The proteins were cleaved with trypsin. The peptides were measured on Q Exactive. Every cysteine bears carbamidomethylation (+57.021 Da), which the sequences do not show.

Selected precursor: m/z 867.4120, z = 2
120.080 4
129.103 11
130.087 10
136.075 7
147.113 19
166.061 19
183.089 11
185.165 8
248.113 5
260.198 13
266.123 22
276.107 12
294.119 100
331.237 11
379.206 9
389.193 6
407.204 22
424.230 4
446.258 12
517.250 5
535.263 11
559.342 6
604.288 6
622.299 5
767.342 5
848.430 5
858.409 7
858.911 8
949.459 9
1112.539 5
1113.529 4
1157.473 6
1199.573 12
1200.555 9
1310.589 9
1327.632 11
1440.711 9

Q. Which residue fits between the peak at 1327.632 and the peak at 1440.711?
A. It works out to 113.079, which fits leucine or isoleucine (L/I) (residue mass 113.084).

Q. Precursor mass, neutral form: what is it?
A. By the relation M = (m/z − 1.00728) × 2, M is 1732.809 Da.

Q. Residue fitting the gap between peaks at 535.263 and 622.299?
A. A residue mass of 87.032, that of serine (S), matches the observed gap of 87.036.

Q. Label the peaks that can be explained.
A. 129.103 y_1-H2O | 130.087 y_1-NH3 | 136.075 immonium Y | 147.113 y_1 | 166.061 b_1 | 260.198 y_2 | 266.123 a_2 | 276.107 b_2-H2O | 294.119 b_2 | 331.237 y_3 | 379.206 a_3 | 389.193 b_3-H2O | 407.204 b_3 | 446.258 y_4 | 517.250 b_4-H2O | 535.263 b_4 | 559.342 y_5 | 604.288 b_5-H2O | 622.299 b_5 | 767.342 b_6-H2O | 848.430 y_7 | 858.409 precursor-H2O++ | 858.911 precursor-NH3++ | 949.459 y_8 | 1112.539 y_9 | 1157.473 b_9-H2O | 1199.573 y_10 | 1310.589 y_11-NH3 | 1327.632 y_11 | 1440.711 y_12

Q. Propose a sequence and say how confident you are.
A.
1. (+27.99)-HQIQSYTCEIDALK 0.90

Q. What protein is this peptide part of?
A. Desmin (Des, P48675), residues 325 to 338.

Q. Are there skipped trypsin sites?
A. Missed cleavages: none.

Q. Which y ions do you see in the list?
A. y1, y2, y3, y4, y5, y7, y8, y9, y10, y11 and y12.

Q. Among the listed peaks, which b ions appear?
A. b1, b2, b3, b4 and b5.